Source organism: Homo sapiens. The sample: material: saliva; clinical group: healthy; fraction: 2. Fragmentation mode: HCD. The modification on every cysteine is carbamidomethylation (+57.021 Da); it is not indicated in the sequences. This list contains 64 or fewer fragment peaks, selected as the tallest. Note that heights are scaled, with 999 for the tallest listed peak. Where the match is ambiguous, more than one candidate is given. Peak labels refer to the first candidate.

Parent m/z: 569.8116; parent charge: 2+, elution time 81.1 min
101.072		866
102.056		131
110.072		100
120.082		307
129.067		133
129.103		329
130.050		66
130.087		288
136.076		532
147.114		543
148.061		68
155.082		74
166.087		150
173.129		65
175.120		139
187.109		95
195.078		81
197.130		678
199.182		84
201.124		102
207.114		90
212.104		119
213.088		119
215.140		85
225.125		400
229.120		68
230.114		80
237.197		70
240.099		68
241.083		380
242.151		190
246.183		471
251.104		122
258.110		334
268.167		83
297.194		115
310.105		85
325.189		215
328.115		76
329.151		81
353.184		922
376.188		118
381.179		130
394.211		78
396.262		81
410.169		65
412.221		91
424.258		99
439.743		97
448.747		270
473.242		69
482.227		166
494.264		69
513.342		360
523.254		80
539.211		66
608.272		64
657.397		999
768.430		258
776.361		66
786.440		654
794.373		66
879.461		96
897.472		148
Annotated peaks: y1 +K (147.114), y2 +V (246.183), y5 +PGL (513.342), y7 +SG (657.397), y8 +E (786.440), b2 +(pyro)-QL (225.125), b3 +Q (353.184), b4 +E (482.227), y1-H2O (129.103), y1-NH3 (130.087), y8-H2O (768.430), y9-NH3 (897.472), y9-H2O^2 (448.747), b2-H2O (207.114), b6-H2O (608.272), a2 (197.130), a3 (325.189), GP internal (155.082), GPG internal (212.104), QE-CO internal (230.114), QE-H2O internal (240.099), LQ internal (242.151), QE internal (258.110), PGL internal (268.167), Q immonium (101.072), E immonium (102.056)
Proposed peptides:
1) (pyro)-QLQESGPGLVK (0.99)
Mods: cyclisation to pyroglutamate on the N-terminus | Chemical formula: C50H83N13O17 | Precursor mass error: +5.0 ppm | Backbone bonds with an ion: 6 of 10 | Measured neutral mass: 1137.609 Da | Order not shown by the fragments: Q1-L2, S5-G6, P7-L9